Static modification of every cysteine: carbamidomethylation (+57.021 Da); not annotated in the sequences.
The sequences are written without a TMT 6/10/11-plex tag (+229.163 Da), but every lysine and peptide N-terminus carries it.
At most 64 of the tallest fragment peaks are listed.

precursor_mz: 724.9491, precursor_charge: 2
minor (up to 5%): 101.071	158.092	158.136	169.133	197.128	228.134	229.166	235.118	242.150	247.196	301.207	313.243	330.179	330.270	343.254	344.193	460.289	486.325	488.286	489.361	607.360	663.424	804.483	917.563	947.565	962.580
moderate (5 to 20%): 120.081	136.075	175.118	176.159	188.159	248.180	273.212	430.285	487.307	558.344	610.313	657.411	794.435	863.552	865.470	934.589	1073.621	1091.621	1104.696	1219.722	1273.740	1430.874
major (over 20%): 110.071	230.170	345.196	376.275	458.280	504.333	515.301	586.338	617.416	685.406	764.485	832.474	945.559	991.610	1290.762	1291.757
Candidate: DLGAVFIQK, 0.99
PTMs: only the fixed ones
Molecular formula: C62[13C]8H115N13[15N]2O17
Calculated mass: 1447.8804 Da
Error: +2.2 ppm
Explained intensity: 69%
Bonds covered: 8 of 8
From protein: FAD dependent oxidoreductase domain-containing protein (NEMVEDRAFT_v1g165808, A7S323)
Organism: Nematostella vectensis
Residues the ladder does not order: none
Assignments:
y1: 376.275
y2: 504.333
y3: 617.416
y4: 764.485
y5: 863.552
y6: 934.589
y7: 991.610
y8: 1104.696
b1: 345.196
b2: 458.280
b3: 515.301
b4: 586.338
b5: 685.406
b6: 832.474
b7: 945.559
b8: 1073.621
y2-H2O: 486.325
y6-NH3: 917.563
a2: 430.285
a3: 487.307
a4: 558.344
a5: 657.411
a6: 804.483
internal GAV: 228.134
internal IQ: 242.150
internal VFIQ: 488.286
immonium Q: 101.071
immonium F: 120.081
tag ion: 230.170

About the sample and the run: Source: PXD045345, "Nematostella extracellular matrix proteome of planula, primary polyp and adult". The sample comes from Nematostella vectensis. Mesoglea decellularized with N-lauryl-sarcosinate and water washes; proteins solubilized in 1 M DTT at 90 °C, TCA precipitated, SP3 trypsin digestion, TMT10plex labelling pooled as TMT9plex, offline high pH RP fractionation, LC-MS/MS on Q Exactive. Recorded for this sample: material: decellularized mesoglea (extracellular matrix). The peptides result from digestion with trypsin. Tandem mass spectra were obtained on Q Exactive.